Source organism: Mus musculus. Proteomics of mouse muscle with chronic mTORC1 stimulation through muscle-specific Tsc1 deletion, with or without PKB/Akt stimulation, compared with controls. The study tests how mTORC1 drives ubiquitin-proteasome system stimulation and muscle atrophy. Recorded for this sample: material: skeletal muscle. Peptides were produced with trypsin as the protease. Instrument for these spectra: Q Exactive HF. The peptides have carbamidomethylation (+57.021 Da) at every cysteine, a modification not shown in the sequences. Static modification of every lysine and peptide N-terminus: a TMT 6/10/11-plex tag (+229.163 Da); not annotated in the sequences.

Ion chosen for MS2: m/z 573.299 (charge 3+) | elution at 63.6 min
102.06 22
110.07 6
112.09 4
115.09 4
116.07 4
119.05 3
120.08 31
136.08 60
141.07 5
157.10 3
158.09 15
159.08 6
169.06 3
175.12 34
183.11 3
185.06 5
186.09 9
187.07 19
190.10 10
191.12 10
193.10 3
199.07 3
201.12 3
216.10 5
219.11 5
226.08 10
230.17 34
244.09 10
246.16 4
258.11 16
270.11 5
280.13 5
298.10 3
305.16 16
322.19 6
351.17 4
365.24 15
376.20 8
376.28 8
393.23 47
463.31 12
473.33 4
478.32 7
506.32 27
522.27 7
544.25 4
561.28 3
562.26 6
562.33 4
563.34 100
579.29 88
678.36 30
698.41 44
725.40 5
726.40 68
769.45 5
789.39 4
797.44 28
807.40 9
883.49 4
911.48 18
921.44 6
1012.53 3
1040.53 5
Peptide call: YLGYANEVGEAFR (0.99)
Monoisotopic mass: 1716.8674 Da; Intensity explained: 89%; Backbone bonds with an ion: 11 of 12; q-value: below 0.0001; Organism: Mus musculus; Residues whose order the peaks leave open: E10-A11
Peaks accounted for:
102.06 22 imm. E
110.07 6 ?
112.09 4 imm. R-NH3
115.09 4 ?
116.07 4 ?
119.05 3 ?
120.08 31 imm. F
136.08 60 imm. Y
141.07 5 ?
157.10 3 int(VG)
158.09 15 y1-NH3+
159.08 6 int(GE-CO)
169.06 3 int(GE-H2O)
175.12 34 y1+
183.11 3 ?
185.06 5 ?
186.09 9 int(AN)
187.07 19 int(GE)
190.10 10 ?
191.12 10 int(AF-CO)
193.10 3 ?
199.07 3 ?
201.12 3 ?
216.10 5 int(NE-CO)
219.11 5 int(AF)
226.08 10 int(NE-H2O)
230.17 34 tag ion
244.09 10 int(NE)
246.16 4 ?
258.11 16 int(GEA)
270.11 5 ?
280.13 5 ?
298.10 3 ?
305.16 16 y2-NH3+
322.19 6 y2+
351.17 4 ?
365.24 15 a1+
376.20 8 y3-NH3+
376.28 8 ?
393.23 47 b1+
463.31 12 ?
473.33 4 ?
478.32 7 a2+
506.32 27 b2+
522.27 7 y4+
544.25 4 ?
561.28 3 y5-H2O+
562.26 6 y5-NH3+
562.33 4 ?
563.34 100 b3+
579.29 88 y5+
678.36 30 y6+
698.41 44 a4+
725.40 5 ?
726.40 68 b4+
769.45 5 a5+
789.39 4 y7-H2O+
797.44 28 b5+
807.40 9 y7+
883.49 4 a6+
911.48 18 b6+
921.44 6 y8+
1012.53 3 a7+
1040.53 5 b7+